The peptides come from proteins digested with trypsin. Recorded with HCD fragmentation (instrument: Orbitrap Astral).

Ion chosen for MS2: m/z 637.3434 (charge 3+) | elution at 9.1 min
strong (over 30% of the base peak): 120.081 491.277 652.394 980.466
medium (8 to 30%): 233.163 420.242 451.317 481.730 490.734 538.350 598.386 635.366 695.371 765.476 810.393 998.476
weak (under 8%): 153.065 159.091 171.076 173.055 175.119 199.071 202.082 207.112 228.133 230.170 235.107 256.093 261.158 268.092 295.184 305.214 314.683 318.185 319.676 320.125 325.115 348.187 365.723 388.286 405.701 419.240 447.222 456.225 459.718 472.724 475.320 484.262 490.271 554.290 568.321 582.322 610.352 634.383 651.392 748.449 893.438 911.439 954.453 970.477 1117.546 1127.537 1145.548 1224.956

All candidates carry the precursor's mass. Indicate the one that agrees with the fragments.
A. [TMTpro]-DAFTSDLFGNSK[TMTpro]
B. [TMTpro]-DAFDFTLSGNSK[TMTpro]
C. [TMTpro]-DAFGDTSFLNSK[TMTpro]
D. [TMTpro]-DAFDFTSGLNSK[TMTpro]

Pick C, [TMTpro]-DAFGDTSFLNSK[TMTpro].

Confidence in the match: 0.99
Annotated peaks:
* 120.08 = imm. F
* 173.06 = internal GD
* 202.08 = internal NS
* 207.11 = internal SF-28
* 228.13 = internal LN
* 233.16 = internal FL-28
* 235.11 = internal SF
* 261.16 = internal FL
* 305.21 = cleaved tag
* 318.19 = y3-17^2
* 320.13 = internal FGD
* 420.24 = b1
* 451.32 = y1
* 491.28 = b2
* 538.35 = y2
* 610.35 = a3
* 634.38 = y3-18
* 635.37 = y3-17
* 652.39 = y3
* 695.37 = b4
* 748.45 = y4-17
* 765.48 = y4
* 810.39 = b5
* 893.44 = b6-18
* 911.44 = b6
* 970.48 = a7
* 980.47 = b7-18
* 998.48 = b7
* 1117.55 = a8
* 1127.54 = b8-18
* 1145.55 = b8